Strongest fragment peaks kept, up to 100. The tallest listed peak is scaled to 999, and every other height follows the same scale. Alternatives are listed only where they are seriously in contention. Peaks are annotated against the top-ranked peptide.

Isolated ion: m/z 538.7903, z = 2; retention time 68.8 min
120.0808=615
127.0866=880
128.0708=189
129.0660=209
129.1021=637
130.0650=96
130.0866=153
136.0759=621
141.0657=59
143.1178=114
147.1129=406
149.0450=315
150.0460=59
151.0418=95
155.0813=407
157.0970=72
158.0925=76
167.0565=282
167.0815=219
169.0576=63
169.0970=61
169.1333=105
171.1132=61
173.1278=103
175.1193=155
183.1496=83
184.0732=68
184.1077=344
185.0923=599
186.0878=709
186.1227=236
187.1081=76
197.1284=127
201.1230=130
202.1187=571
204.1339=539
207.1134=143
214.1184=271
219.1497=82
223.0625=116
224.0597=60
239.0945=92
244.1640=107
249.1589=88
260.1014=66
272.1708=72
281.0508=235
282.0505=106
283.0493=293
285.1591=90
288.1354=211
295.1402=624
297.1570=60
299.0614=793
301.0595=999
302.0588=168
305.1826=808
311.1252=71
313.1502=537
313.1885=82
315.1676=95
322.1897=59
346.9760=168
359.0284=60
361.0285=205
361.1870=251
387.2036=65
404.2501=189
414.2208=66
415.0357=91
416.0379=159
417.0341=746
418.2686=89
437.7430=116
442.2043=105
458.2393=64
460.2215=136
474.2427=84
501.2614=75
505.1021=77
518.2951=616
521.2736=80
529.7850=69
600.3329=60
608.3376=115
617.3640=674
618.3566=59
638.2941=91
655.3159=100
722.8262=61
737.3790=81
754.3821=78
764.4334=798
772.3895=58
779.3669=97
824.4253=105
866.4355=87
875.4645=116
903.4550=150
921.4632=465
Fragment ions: 120.0808 imm. F | 128.0708 b1 | 129.1021 y1-H2O | 130.0866 y1-NH3 | 147.1129 y1 | 157.0970 a2 | 167.0815 b2-H2O | 185.0923 b2 | 186.1227 y2-H2O | 187.1081 y2-NH3 | 204.1339 y2 | 285.1591 a3 | 295.1402 b3-H2O | 297.1570 internal NVT-H2O | 305.1826 y3 | 313.1502 b3 | 313.1885 internal VNV | 315.1676 internal NVT | 361.1870 internal FVN | 404.2501 y4 | 437.7430 y8-H2O++ | 442.2043 b4-H2O | 460.2215 b4 | 501.2614 y5-NH3 | 518.2951 y5 | 529.7850 precursor-H2O++ | 600.3329 y6-NH3 | 617.3640 y6 | 655.3159 b6-H2O | 754.3821 b7-H2O | 764.4334 y7 | 772.3895 b7 | 875.4645 y8-NH3
Assignment: [Formyl]-VGQFVNVTGK - 0.90
Molecular formula: C48H77N13O15 | Monoisotopic mass: 1075.5662 Da | Intensity explained: 42% | Cleavages seen: 9 of 9 | From protein: Large ribosomal subunit protein uL3c (rpl3, A0A6B7IIP1) | Residues: 104-113 | Neutral mass: 1075.566 Da | Stretches of unproven order: none

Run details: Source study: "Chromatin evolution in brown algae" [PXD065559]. Experimental condition: organism: Undaria pinnatifida; medium: Provasoli enriched seawater; extract: acid-extracted histones, in-gel trypsin digest; method: Orbitrap Astral, data-dependent acquisition. Protease used: trypsin. How were the ions fragmented? By HCD.